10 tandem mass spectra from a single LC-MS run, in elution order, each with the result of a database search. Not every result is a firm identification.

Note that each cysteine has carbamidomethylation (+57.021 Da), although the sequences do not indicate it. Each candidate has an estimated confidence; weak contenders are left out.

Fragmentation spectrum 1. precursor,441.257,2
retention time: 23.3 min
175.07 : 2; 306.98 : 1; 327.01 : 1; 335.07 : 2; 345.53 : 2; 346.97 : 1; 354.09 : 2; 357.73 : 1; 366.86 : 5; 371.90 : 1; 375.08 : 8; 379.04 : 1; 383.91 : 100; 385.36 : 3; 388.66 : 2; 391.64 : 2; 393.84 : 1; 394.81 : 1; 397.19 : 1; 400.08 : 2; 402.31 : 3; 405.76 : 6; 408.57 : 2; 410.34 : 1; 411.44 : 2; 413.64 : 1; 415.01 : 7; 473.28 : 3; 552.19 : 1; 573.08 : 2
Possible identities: {"DHRKIGR": "80%"}
Neutral mass: 880.499 Da
Ion assignments: 375.08: y6-NH3++ or y6-H2O++; 383.91: y6++; 473.28: y4+

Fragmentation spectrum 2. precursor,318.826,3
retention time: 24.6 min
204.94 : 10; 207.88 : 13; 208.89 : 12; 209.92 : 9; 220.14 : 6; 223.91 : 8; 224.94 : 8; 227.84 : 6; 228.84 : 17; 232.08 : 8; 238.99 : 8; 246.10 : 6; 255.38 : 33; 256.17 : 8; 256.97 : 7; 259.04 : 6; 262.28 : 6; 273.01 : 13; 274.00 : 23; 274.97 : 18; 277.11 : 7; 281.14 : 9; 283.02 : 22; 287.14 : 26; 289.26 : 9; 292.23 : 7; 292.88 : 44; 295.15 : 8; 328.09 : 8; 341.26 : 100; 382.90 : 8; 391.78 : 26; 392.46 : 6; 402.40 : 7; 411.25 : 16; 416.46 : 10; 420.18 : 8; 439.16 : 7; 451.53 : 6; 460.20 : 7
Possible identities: {"DGTPKQTHA": "98%"}
Bonds covered: 5 of 8
Source protein: Uncharacterized oxidoreductase C8E4.04 (SPBC8E4.04, O42888)
Neutral mass: 953.456 Da
Ion assignments: 228.84: y4++; 246.10: a3+; 274.00: b3+; 292.88: y5++; 328.09: y3+; 341.26: y6++; 391.78: y7++

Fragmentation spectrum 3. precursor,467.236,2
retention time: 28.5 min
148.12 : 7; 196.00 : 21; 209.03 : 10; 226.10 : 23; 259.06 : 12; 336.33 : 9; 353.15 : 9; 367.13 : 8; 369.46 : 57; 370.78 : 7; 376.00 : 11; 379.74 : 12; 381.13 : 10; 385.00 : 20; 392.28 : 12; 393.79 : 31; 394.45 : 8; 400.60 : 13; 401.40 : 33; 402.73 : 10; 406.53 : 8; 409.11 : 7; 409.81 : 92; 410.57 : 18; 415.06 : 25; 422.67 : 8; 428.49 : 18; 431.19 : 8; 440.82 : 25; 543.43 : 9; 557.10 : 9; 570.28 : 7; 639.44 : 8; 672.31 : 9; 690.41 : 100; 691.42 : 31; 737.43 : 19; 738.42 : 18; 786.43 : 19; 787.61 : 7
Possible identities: {"DKGRLSEE": "90%"}
Bonds covered: 4 of 7
Source protein: Endoplasmic reticulum chaperone BiP (bip1, P36604)
Neutral mass: 932.457 Da
Ion assignments: 148.12: y1+; 226.10: b2-H2O+; 259.06: y2-H2O+; 393.79: b7++; 409.81: y7++; 570.28: b5+; 639.44: b6-H2O+; 672.31: y6-H2O+; 690.41: y6+; 691.42: y6+ isotope; 786.43: b7+; 787.61: b7+ isotope

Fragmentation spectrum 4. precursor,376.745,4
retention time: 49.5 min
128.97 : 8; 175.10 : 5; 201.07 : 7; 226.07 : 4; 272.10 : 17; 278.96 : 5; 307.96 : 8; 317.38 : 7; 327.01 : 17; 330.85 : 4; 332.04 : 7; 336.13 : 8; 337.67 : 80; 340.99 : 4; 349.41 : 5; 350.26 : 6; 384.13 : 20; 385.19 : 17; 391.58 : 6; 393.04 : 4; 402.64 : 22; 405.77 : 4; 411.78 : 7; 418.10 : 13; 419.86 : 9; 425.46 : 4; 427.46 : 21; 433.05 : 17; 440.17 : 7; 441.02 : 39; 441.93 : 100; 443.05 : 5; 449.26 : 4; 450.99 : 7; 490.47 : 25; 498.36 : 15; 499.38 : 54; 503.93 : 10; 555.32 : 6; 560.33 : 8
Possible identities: unidentified
Neutral mass: 1502.951 Da

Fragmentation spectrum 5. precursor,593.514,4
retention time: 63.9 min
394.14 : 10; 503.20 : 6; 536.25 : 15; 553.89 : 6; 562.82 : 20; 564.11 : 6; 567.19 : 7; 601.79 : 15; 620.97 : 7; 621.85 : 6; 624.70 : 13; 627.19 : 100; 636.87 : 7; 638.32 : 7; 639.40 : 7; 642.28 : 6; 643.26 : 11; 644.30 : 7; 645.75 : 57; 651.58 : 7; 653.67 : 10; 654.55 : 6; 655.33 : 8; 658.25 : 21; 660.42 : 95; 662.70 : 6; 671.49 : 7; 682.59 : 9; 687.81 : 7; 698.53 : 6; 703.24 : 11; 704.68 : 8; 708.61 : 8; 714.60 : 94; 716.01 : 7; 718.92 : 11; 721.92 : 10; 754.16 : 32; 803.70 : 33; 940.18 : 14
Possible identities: {"DDYVSWVAENHAHCQHQKF": "90%"}
Bonds covered: 6 of 18
Source protein: Eukaryotic translation initiation factor 3 subunit M (eif3m, Q09722)
Neutral mass: 2370.027 Da
Ion assignments: 394.14: b3+; 536.25: y13+++; 627.19: y15+++; 653.67: y10++; 660.42: y16+++; 714.60: y17+++; 754.16: y12++; 803.70: y13++; 940.18: y15++

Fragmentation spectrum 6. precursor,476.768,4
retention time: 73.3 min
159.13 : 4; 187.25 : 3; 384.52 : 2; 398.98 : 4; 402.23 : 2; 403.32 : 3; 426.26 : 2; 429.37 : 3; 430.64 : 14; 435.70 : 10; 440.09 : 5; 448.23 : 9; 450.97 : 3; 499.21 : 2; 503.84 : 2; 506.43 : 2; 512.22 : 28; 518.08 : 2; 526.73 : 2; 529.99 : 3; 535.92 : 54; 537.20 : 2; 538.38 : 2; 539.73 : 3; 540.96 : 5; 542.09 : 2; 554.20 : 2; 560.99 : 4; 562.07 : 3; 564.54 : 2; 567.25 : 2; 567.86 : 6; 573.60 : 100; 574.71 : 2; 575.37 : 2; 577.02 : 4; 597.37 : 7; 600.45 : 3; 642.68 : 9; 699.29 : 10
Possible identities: {"DALAHIYNLRKSSFLR": "98%"}
Bonds covered: 7 of 15
Source protein: Probable ubiquitin carboxyl-terminal hydrolase 2 (ubp2, Q9P3U0)
Neutral mass: 1903.043 Da
Ion assignments: 159.13: a2+; 187.25: b2+; 503.84: y8++; 512.22: y12+++; 535.92: y13+++; 560.99: y9++; 573.60: y14+++; 642.68: y10++; 699.29: y11++

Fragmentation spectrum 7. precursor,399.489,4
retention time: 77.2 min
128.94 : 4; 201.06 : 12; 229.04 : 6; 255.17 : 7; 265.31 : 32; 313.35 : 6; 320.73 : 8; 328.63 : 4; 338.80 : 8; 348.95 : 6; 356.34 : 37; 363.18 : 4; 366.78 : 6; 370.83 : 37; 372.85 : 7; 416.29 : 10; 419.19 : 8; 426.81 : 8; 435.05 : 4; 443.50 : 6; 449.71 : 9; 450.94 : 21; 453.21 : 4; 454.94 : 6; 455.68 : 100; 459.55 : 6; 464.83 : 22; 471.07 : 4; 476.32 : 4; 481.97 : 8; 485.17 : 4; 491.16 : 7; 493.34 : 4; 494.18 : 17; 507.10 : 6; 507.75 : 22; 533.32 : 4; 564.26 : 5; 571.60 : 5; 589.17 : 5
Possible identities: no reliable match
Neutral mass: 1593.927 Da

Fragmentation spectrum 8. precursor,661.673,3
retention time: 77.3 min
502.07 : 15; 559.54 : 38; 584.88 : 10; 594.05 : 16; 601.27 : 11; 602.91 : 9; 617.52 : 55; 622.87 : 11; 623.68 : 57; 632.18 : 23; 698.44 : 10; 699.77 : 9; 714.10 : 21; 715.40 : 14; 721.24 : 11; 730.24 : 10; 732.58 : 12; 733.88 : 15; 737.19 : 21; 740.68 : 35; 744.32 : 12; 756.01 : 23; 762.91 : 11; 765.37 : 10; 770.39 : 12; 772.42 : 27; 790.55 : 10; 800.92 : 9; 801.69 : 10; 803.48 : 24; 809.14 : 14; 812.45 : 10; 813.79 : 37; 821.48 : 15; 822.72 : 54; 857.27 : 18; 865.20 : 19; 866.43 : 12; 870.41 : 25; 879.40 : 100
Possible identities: {"DSRASRMTPDQALLTLHA": "80%"}
Neutral mass: 1981.997 Da
Ion assignments: 502.07: b9++; 559.54: b10++; 623.68: b11++ or y17+++; 715.40: b13++; 733.88: y13++; 822.72: b15++; 879.40: b16++

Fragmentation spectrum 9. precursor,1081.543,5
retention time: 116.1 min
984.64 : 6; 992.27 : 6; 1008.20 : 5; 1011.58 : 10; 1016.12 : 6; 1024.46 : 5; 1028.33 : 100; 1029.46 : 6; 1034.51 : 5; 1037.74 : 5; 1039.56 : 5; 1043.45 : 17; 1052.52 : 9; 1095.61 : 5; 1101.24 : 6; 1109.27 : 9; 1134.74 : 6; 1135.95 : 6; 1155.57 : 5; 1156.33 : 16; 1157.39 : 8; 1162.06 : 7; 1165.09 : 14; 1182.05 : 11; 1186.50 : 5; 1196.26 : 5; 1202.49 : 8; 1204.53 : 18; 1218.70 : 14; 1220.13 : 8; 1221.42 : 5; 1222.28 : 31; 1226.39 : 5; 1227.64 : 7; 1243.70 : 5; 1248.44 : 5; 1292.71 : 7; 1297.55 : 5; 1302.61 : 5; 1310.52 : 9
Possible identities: not identified
Neutral mass: 5402.679 Da

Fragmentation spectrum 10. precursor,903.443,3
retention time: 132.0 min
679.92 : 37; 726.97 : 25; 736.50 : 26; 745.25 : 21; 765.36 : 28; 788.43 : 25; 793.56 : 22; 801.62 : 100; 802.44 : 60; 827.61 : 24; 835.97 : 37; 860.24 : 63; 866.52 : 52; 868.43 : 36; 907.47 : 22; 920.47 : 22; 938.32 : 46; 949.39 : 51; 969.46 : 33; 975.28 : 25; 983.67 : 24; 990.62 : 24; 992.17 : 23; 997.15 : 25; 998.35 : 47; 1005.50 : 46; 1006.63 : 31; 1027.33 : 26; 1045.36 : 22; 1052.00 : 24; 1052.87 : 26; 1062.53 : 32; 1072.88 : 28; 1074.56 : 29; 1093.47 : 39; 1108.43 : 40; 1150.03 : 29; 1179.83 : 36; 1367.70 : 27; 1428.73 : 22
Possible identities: not identified
Neutral mass: 2707.307 Da

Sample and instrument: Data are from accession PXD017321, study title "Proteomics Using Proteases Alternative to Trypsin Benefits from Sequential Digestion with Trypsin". The sample originates from Schizosaccharomyces pombe OY26. Sample details: strain: oy26; material: whole cell lysate; extract: in-gel digest with AspN. Enzymatic digestion was performed using Asp-N. Which instrument and fragmentation? LTQ Orbitrap Elite and CID. Fragment tolerance: 0.5 m/z.